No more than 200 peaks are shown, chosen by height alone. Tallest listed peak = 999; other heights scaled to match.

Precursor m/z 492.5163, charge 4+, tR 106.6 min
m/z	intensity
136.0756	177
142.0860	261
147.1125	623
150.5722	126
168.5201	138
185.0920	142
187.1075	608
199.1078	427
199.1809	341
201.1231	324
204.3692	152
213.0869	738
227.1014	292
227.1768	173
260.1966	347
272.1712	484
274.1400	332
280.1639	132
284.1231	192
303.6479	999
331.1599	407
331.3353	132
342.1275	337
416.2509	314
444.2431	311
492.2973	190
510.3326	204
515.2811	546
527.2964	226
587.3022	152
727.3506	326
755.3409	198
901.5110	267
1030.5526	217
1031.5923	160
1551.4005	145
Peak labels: imm Y = 136.0756, y1 = 147.1125, y2 = 260.1966, b2 = 274.1400, internal-APD = 284.1231, b3 = 331.1599, internal-PED = 342.1275, a4 = 416.2509, b4 = 444.2431, y4 = 510.3326, b5 = 515.2811, internal-LYHL = 527.2964, y7 = 901.5110, y8 = 1030.5526
Best match: SK(cm)GLAPDLPEDLYHLIK
Match confidence: 75%
Lower-ranked matches: none
Observed mass: 1966.036 Da

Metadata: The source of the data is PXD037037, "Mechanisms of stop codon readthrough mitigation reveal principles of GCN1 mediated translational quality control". Organisms in this study: Caenorhabditis elegans and Homo sapiens. The proteins had been digested by trypsin. Fragmentation was carried out by HCD, with Q Exactive HF as the instrument.